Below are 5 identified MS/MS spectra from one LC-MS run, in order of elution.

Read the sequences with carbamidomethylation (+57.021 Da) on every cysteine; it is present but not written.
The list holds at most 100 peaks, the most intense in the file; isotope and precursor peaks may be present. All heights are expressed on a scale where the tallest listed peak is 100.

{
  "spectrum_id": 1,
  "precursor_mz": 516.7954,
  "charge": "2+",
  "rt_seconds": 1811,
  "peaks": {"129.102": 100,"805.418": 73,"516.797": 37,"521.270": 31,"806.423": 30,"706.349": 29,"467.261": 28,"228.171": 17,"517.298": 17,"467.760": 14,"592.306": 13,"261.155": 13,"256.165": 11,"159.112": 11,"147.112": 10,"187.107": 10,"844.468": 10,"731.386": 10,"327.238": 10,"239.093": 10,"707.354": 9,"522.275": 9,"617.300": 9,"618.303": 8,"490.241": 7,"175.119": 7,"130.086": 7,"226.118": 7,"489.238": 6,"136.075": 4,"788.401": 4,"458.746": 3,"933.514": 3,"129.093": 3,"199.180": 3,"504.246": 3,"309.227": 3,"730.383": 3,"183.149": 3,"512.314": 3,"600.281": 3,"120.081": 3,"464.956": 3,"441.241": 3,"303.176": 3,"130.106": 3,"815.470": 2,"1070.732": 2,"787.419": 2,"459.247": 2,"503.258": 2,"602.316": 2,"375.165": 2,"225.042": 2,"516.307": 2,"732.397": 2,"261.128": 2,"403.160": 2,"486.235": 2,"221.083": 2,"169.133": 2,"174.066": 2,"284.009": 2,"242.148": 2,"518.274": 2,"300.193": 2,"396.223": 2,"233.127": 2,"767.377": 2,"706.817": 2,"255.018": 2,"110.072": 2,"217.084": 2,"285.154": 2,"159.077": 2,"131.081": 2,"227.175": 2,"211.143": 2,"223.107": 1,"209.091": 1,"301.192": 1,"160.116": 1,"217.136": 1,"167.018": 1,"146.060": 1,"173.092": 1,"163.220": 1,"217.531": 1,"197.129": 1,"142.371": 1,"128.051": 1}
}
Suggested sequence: VKVNAPYNK, secure, 99%
Mods: none | Theoretical neutral mass: 1031.5764 Da | Cleavages seen: 7 of 8
Peak labels: 129.10 is y1-H2O, 130.09 is y1-NH3, 130.11 is y1-H2O isotope, 136.08 is immonium Y, 147.11 is y1, 211.14 is b2-NH3, 228.17 is b2, 261.16 is y2, 285.15 is internal VNA, 309.23 is b3-H2O, 327.24 is b3, 375.17 is internal PYN, 458.75 is y8-NH3 2+, 459.25 is y8-NH3 2+ isotope, 467.26 is y8 2+, 467.76 is y8 2+ isotope, 503.26 is y4-H2O, 504.25 is y4-NH3, 512.31 is b5, 516.80 is prec 2+, 517.30 is prec 2+ isotope, 521.27 is y4, 522.28 is y4 isotope, 592.31 is y5, 706.35 is y6, 707.35 is y6 isotope, 805.42 is y7, 806.42 is y7 isotope, 933.51 is y8

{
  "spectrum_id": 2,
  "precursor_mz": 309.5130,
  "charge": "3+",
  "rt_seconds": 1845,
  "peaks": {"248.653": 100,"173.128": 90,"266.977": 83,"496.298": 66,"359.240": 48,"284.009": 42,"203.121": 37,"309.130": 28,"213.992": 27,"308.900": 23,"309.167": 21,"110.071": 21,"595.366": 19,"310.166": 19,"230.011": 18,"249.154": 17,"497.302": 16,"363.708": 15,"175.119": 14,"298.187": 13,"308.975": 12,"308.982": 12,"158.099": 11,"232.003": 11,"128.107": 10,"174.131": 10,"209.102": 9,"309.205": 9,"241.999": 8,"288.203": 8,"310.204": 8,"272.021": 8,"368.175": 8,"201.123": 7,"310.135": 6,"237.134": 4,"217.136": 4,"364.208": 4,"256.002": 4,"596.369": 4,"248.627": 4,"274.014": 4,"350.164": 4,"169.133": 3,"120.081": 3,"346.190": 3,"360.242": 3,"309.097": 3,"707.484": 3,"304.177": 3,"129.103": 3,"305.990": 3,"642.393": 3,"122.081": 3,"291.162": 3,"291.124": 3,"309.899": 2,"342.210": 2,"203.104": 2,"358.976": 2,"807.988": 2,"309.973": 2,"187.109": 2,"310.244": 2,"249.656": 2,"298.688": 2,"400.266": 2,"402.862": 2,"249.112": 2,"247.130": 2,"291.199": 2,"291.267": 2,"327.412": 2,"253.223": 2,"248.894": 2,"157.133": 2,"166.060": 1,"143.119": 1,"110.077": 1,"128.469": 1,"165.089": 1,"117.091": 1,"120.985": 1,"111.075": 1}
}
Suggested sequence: SIMVHALR, secure, 99%
Mods: none | Theoretical neutral mass: 925.5168 Da | Cleavages seen: 6 of 7
Peak labels: 110.07 is immonium H, 111.08 is immonium H isotope, 173.13 is a2, 174.13 is a2 isotope, 175.12 is y1, 201.12 is b2, 209.10 is internal HA, 237.13 is internal VH, 248.65 is y4 2+, 249.15 is y4 2+ isotope, 249.66 is y4 2+ 2nd isotope, 288.20 is y2, 298.19 is y5 2+, 298.69 is y5 2+ isotope, 342.21 is y3-NH3, 359.24 is y3, 360.24 is y3 isotope, 363.71 is y6 2+, 364.21 is y6 2+ isotope, 368.18 is internal MVH, 496.30 is y4, 497.30 is y4 isotope, 595.37 is y5, 596.37 is y5 isotope

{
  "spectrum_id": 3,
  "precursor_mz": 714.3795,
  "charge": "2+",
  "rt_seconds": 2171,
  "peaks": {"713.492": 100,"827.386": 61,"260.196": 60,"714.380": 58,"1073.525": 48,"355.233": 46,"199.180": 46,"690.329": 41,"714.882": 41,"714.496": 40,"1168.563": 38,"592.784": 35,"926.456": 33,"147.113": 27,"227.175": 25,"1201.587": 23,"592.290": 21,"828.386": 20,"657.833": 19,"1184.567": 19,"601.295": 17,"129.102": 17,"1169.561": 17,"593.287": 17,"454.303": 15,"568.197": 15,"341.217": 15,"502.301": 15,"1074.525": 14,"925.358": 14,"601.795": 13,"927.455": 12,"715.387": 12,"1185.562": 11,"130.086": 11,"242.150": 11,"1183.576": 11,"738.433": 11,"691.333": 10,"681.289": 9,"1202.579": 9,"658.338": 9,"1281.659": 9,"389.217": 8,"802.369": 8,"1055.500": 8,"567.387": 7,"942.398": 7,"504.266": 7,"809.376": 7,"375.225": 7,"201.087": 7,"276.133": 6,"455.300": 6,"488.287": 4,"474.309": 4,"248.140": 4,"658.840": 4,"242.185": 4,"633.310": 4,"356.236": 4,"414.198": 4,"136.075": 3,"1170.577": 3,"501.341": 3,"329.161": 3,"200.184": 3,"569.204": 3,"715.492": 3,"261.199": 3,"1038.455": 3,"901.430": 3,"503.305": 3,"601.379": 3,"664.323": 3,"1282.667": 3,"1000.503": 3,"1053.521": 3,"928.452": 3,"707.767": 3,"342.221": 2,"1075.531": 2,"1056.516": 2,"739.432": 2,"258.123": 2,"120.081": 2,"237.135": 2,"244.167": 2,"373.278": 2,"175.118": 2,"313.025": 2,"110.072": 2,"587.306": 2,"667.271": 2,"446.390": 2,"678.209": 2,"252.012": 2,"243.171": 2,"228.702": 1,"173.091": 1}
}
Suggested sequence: IIQFVHGEEDLK, secure, 99%
Mods: none | Theoretical neutral mass: 1426.7456 Da | Cleavages seen: 11 of 11
Peak labels: 110.07 is immonium H, 120.08 is immonium F, 129.10 is y1-H2O, 130.09 is y1-NH3, 147.11 is y1, 199.18 is a2, 200.18 is a2 isotope, 227.18 is b2, 237.14 is internal VH, 242.15 is internal IQ, 242.19 is y2-H2O, 243.17 is y2-NH3, 248.14 is internal QF-CO, 260.20 is y2, 261.20 is y2 isotope, 276.13 is internal QF, 355.23 is b3, 356.24 is b3 isotope, 375.23 is y3, 389.22 is internal IQF, 414.20 is y7 2+, 474.31 is a4, 488.29 is internal IQFV, 502.30 is b4, 503.31 is b4 isotope, 504.27 is y4, 592.29 is y10-H2O 2+, 592.78 is y10-NH3 2+, 593.29 is y10-NH3 2+ isotope, 601.30 is y10 2+, 601.80 is y10 2+ isotope, 633.31 is y5, 657.83 is y11 2+, 658.34 is y11 2+ isotope, 658.84 is y11 2+ 2nd isotope, 690.33 is y6, 691.33 is y6 isotope, 714.38 is prec 2+, 714.88 is prec 2+ isotope, 715.39 is prec 2+ 2nd isotope, 738.43 is b6, 739.43 is b6 isotope, 809.38 is y7-H2O, 827.39 is y7, 828.39 is y7 isotope, 926.46 is y8, 927.46 is y8 isotope, 928.45 is y8 2nd isotope, 1073.53 is y9, 1074.53 is y9 isotope, 1075.53 is y9 2nd isotope, 1168.56 is b10, 1169.56 is b10 isotope, 1183.58 is y10-H2O, 1184.57 is y10-NH3, 1185.56 is y10-NH3 isotope, 1201.59 is y10

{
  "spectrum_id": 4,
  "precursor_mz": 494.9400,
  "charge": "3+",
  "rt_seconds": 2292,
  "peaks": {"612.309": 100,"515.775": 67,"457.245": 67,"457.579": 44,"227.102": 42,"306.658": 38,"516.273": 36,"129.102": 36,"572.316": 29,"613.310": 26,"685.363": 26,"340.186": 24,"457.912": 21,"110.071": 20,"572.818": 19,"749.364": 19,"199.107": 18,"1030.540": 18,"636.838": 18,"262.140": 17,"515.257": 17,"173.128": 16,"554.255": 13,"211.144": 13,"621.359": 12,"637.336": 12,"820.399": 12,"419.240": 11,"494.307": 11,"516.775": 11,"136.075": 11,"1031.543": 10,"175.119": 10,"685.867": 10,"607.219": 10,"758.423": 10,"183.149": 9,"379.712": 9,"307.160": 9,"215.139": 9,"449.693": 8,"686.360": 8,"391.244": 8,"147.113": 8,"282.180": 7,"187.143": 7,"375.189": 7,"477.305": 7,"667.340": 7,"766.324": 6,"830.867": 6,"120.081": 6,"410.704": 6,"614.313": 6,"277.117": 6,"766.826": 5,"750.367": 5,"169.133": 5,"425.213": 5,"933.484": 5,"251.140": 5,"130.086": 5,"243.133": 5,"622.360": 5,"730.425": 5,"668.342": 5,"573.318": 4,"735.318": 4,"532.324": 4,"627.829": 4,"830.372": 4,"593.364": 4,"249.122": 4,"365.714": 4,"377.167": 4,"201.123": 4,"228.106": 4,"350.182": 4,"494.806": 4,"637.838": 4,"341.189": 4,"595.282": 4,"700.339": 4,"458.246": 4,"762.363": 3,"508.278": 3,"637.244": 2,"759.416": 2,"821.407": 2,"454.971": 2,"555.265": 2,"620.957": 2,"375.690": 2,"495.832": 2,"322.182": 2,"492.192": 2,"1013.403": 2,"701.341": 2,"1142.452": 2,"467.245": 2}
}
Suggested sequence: IPELPLAHPPNER, secure, 99%
Mods: none | Theoretical neutral mass: 1481.7991 Da | Cleavages seen: 10 of 12
Peak labels: 110.07 is immonium H, 175.12 is y1, 183.15 is a2, 199.11 is internal PE-CO, 211.14 is b2, 215.14 is internal EL-CO, 227.10 is internal PE, 228.11 is internal PE isotope, 243.13 is internal EL, 282.18 is internal PLA, 306.66 is y5 2+, 307.16 is y5 2+ isotope, 340.19 is b3, 341.19 is b3 isotope, 375.19 is y6 2+, 375.69 is y6 2+ isotope, 410.70 is y7 2+, 419.24 is internal PLAH, 457.25 is y12 3+, 457.58 is y12 3+ isotope, 457.91 is y12 3+ 2nd isotope, 458.25 is y12 3+ 3rd isotope, 467.25 is y8 2+, 515.26 is y4, 515.78 is y9 2+, 516.27 is y9 2+ isotope, 516.78 is y9 2+ 2nd isotope, 572.32 is y10 2+, 572.82 is y10 2+ isotope, 573.32 is y10 2+ 2nd isotope, 595.28 is y5-NH3, 612.31 is y5, 613.31 is y5 isotope, 614.31 is y5 2nd isotope, 621.36 is internal PELPLA, 622.36 is internal PELPLA isotope, 627.83 is y11-H2O 2+, 636.84 is y11 2+, 637.34 is y11 2+ isotope, 637.84 is y11 2+ 2nd isotope, 685.36 is y12 2+, 685.87 is y12 2+ isotope, 749.36 is y6, 750.37 is y6 isotope, 820.40 is y7, 821.41 is y7 isotope, 933.48 is y8, 1030.54 is y9, 1031.54 is y9 isotope

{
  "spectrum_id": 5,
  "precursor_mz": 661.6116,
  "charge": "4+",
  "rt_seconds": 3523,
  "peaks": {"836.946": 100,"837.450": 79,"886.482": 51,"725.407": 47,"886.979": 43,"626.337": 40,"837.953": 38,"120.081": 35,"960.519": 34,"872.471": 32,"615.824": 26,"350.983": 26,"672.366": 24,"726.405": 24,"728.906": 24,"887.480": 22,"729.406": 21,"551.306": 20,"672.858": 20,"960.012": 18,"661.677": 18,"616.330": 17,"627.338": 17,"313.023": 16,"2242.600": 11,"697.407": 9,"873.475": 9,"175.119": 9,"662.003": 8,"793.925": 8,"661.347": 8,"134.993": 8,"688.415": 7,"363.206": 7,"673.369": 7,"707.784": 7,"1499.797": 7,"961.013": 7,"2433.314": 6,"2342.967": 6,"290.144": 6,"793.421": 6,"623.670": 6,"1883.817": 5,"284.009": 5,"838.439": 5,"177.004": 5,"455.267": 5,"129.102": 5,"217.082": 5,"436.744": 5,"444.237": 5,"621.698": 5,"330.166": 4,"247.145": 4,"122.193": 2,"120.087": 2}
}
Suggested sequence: RNALGNVFVSELLETLAQLREDR, secure, 99%
Mods: none | Theoretical neutral mass: 2642.4140 Da | Cleavages seen: 13 of 22
Peak labels: 120.08 is immonium F, 175.12 is y1, 217.08 is internal SE, 247.15 is internal VF, 290.14 is y2, 330.17 is internal SEL, 363.21 is b7 2+, 436.74 is b8 2+, 444.24 is y7 2+, 455.27 is b4, 551.31 is y9 2+, 615.82 is y10 2+, 616.33 is y10 2+ isotope, 626.34 is b6, 627.34 is b6 isotope, 672.37 is y11 2+, 697.41 is a7, 725.41 is b7, 726.41 is b7 isotope, 728.91 is y12 2+, 729.41 is y12 2+ isotope, 793.42 is y13 2+, 793.93 is y13 2+ isotope, 836.95 is y14 2+, 837.45 is y14 2+ isotope, 837.95 is y14 2+ 2nd isotope, 872.47 is b8, 873.48 is b8 isotope, 886.48 is y15 2+, 886.98 is y15 2+ isotope, 887.48 is y15 2+ 2nd isotope, 960.01 is y16 2+, 960.52 is y16 2+ isotope, 961.01 is y16 2+ 2nd isotope

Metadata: Species: Homo sapiens. The technique used to fragment the peptides was HCD.